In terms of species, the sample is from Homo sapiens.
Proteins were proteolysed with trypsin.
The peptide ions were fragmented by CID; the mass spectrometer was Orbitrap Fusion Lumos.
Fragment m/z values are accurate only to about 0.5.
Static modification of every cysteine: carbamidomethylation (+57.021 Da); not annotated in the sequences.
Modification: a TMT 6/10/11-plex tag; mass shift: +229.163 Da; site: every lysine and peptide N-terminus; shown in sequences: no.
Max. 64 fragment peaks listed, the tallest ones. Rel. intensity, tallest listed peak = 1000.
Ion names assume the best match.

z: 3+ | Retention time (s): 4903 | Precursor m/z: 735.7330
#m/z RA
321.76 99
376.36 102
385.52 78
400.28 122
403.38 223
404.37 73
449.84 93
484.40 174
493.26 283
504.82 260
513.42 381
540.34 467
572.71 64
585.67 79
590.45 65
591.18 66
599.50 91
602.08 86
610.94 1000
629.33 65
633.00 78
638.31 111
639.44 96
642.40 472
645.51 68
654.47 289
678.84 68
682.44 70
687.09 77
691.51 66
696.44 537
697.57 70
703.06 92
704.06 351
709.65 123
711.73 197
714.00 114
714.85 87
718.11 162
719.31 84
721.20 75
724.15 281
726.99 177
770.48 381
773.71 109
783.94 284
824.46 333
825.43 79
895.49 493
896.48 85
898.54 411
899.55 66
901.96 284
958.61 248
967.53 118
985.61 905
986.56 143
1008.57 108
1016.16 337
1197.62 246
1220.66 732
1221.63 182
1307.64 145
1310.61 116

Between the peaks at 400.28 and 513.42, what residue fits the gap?
Gap: 113.14 | Match: leucine or isoleucine (L/I) | Residue mass: 113.08

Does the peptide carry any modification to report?
No, there is none to report.

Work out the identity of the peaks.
{"403.38": "y3", "540.34": "y4", "696.44": "y6", "824.46": "y7", "895.49": "y8", "1008.57": "y9", "504.82": "y9++", "1220.66": "y11", "610.94": "y11++", "1307.64": "y12", "654.47": "y12++", "400.28": "b2", "513.42": "b3", "642.40": "b4", "321.76": "b4++", "770.48": "b5", "898.54": "b6", "449.84": "b6++", "985.61": "b7", "493.26": "b7++", "1197.62": "b9", "599.50": "b9++", "1310.61": "b10", "691.51": "b11++", "783.94": "b13++", "901.96": "b15++", "958.61": "b16++", "1016.16": "b17++", "645.51": "y12-H2O++", "967.53": "b7-H2O", "590.45": "b9-H2O++", "682.44": "b11-H2O++", "404.37": "y3 isotope", "697.57": "y6 isotope", "825.43": "y7 isotope", "896.48": "y8 isotope", "899.55": "b6 isotope", "986.56": "b7 isotope", "1221.63": "y11 isotope"}

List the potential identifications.
1) VALEQQSPDIAQGVHLDR: firm, 99%

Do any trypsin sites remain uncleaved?
Zero missed sites.

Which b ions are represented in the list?
b2, b3, b4, b5, b6, b7, b9, b10, b11, b13, b15, b16 and b17.